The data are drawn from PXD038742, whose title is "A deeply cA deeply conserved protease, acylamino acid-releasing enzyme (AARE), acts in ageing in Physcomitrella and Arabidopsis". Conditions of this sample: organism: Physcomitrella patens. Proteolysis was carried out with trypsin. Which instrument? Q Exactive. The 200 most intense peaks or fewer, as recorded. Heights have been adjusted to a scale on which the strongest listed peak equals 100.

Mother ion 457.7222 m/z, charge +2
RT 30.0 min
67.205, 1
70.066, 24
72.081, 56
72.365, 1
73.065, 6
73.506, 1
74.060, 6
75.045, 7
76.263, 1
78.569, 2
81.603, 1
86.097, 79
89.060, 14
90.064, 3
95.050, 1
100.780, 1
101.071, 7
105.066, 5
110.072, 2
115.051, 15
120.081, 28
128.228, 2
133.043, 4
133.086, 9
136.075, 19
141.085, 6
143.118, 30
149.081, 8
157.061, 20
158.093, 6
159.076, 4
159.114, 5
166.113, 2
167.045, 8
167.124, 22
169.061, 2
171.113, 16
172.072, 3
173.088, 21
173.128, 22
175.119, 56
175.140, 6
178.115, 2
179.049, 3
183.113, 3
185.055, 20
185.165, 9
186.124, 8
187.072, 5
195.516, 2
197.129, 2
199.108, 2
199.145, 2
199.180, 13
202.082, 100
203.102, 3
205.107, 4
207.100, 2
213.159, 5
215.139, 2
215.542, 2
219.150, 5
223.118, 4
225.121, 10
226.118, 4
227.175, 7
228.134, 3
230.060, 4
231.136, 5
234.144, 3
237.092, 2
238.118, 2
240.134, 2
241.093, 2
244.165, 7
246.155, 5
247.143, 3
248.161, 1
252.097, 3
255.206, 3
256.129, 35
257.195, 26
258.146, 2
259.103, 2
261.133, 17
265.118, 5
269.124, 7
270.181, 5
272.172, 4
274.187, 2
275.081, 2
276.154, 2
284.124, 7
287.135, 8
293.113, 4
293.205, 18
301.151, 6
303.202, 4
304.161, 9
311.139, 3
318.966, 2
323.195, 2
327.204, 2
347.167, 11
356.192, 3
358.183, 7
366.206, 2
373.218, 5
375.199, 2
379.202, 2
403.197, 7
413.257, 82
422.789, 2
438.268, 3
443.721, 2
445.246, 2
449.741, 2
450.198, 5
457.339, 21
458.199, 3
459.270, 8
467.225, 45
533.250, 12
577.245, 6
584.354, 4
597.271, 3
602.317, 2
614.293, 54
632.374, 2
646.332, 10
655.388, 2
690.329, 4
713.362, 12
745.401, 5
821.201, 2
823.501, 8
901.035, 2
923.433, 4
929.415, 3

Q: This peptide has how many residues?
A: Residue count: 7.

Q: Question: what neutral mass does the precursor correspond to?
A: Result 913.430 Da; calc: (m/z − 1.00728) × 2.

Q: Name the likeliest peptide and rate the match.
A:
1. SNVFYER, 99%

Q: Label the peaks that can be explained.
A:
imm. V: 72.081
imm. F: 120.081
imm. Y: 136.075
y1-17: 158.093
y1: 175.119
b2-17: 185.055
b2: 202.082
b3-17: 284.124
y2-17: 287.135
b3: 301.151
y2: 304.161
y3-17: 450.198
y3: 467.225
y4-17: 597.271
y4: 614.293
y5: 713.362

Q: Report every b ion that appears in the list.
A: b2 and b3.